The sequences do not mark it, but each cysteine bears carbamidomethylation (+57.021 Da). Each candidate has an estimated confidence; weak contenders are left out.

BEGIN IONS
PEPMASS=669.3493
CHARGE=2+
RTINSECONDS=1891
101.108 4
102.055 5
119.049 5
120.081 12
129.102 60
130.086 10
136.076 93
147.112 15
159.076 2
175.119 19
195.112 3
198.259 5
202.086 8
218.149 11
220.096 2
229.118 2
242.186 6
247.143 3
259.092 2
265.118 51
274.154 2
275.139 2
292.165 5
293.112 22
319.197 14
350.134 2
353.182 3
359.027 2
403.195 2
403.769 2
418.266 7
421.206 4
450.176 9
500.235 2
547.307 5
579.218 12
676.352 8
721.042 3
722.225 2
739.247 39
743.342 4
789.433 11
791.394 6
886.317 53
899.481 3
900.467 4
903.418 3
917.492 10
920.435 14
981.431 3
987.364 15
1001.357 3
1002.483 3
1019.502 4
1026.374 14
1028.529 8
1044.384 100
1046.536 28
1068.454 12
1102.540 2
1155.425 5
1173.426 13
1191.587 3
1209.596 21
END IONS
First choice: KYEQLEEVTAK
Confidence in the match: confident, 99%
Modifications: none; Chemical formula: C59H96N14O21; Precursor mass error: -2.5 ppm; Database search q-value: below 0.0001; Protein: Spectrin alpha chain (A0A5K4F8H0); Species: Schistosoma mansoni; Residues the ladder does not order: none
Explained peaks: 147.11 (y1), 218.15 (y2), 319.20 (y3), 418.27 (y4), 547.31 (y5), 274.15 (y5^2), 676.35 (y6), 789.43 (y7), 917.49 (y8), 1046.54 (y9), 1209.60 (y10), 292.17 (b2), 421.21 (b3), 791.39 (b6), 920.44 (b7), 1019.50 (b8), 1191.59 (b10), 129.10 (y1-H2O), 130.09 (y1-NH3), 899.48 (y8-H2O), 900.47 (y8-NH3), 1028.53 (y9-H2O), 275.14 (b2-NH3), 403.20 (b3-H2O), 1002.48 (b8-NH3), 1102.54 (b9-H2O), 101.11 (a1), 500.24 (internal-EQLE), 102.06 (E immonium), 136.08 (Y immonium)
Probable co-eluting peptide: YEGTFCECDR, 2+, precursor 668.75. Ions: 175.12 (y1), 293.11 (b2), 350.13 (b3), 450.18 (y3), 579.22 (y4), 739.25 (y5), 886.32 (y6), 987.36 (y7), 1044.38 (y8), 1173.43 (y9)

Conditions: The sample was taken from Schistosoma mansoni. Recorded for this sample: material: esophageal fragment of adult worm; time: adult, 45 days after mouse infection. The sample was digested using trypsin. Source instrument: Q Exactive HF.